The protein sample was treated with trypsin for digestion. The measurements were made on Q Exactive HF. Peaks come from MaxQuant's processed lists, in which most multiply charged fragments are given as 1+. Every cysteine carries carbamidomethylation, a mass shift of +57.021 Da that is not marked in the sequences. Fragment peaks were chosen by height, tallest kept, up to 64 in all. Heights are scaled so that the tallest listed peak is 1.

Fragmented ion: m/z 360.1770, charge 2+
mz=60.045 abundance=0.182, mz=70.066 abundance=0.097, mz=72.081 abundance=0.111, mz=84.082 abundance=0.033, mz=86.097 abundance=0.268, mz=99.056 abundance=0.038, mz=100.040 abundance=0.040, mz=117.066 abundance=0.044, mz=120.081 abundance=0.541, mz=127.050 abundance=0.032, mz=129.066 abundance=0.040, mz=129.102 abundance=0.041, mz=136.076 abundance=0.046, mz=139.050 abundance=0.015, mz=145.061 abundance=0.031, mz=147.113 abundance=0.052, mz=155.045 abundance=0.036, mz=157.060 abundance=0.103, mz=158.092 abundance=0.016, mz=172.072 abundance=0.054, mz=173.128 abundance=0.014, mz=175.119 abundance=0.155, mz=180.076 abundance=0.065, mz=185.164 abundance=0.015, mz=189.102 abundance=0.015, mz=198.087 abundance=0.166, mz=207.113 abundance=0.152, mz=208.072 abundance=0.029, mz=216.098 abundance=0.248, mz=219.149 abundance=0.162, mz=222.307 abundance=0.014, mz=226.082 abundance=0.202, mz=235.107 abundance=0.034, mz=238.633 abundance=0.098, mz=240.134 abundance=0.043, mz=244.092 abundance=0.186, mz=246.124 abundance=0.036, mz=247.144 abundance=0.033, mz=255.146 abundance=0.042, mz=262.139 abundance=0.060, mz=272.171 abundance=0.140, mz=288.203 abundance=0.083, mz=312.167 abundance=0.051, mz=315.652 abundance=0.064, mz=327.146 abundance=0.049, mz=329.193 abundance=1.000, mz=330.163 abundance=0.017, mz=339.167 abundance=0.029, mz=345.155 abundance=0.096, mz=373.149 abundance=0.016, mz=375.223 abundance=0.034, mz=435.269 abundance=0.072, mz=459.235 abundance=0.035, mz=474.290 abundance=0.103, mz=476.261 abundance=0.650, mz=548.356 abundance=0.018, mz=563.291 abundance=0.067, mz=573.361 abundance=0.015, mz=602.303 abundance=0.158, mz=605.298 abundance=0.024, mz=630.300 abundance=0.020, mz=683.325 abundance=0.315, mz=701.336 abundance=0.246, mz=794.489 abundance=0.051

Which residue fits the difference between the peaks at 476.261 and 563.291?
Subtraction gives 87.030, which matches the residue mass of serine (S) (87.032).

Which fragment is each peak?
60.045 is S immonium, 70.066 is P immonium, 100.040 is b1, 117.066 is internal GS-CO, 120.081 is F immonium, 127.050 is internal GS-H2O, 129.066 is a2, 139.050 is b2-H2O, 145.061 is internal GS, 157.060 is b2, 158.092 is y1-NH3, 175.119 is y1, 207.113 is internal SF-CO, 216.098 is a3, 226.082 is b3-H2O, 235.107 is internal SF, 238.633 is y4(2+), 244.092 is b3, 255.146 is y2-NH3, 272.171 is y2, 312.167 is y3-NH3, 329.193 is y3, 373.149 is b4-H2O, 459.235 is y4-NH3, 476.261 is y4, 563.291 is y5, 602.303 is y6-H2O

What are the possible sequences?
[+27.9949]-AGSFGPR - probable, 90%

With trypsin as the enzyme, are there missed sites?
No.

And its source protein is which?
Acetyl-CoA carboxylase 1 (ACC1, Q38970), residues 1606 to 1612; the same sequence is also encoded elsewhere (other genes: 8).

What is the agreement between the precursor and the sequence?
From the calculated m/z, 360.1772, an error of -0.5 ppm follows.

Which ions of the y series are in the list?
y1, y2, y3, y4 and y5.